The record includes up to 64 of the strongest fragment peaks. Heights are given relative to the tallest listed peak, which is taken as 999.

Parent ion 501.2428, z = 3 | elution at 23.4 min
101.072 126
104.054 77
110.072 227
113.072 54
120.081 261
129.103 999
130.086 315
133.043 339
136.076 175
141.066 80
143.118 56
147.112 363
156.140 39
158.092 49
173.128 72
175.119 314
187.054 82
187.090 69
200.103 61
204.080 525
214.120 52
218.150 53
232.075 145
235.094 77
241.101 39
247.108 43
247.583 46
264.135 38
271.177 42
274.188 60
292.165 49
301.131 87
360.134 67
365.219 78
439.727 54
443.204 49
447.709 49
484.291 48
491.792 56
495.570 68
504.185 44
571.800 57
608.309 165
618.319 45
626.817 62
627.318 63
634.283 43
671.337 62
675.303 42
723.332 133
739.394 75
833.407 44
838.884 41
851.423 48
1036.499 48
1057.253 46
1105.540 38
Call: C(+57.02)AQYKKDGADFAK, 0.99
Monoisotopic mass: 1500.7031 Da
Intensity explained: 67%
Bond coverage: 9 of 12
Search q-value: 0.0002
Order not fixed by the main ion series: Y4-K5, G8-D10
What each peak is: imm. Q at 101.072, imm. F at 120.081, y1-H2O at 129.103, y1-NH3 at 130.086, a1 at 133.043, imm. Y at 136.076, y1 at 147.112, AQ internal at 200.103, a2 at 204.080, y2 at 218.150, b2 at 232.075, YK internal at 292.165, b3 at 360.134, y3 at 365.219, b7²⁺ at 447.709, parent-NH3³⁺ at 495.570, y10²⁺ at 571.800, y6 at 608.309, y11-H2O²⁺ at 626.817, y11-NH3²⁺ at 627.318, b11-NH3²⁺ at 634.283, y12²⁺ at 671.337, y7 at 723.332, y8-H2O at 833.407, y8 at 851.423

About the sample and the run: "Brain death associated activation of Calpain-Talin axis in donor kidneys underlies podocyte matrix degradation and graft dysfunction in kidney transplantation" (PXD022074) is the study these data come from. Source organism: Homo sapiens. Cleavage enzyme: trypsin. The instrument was Q Exactive HF.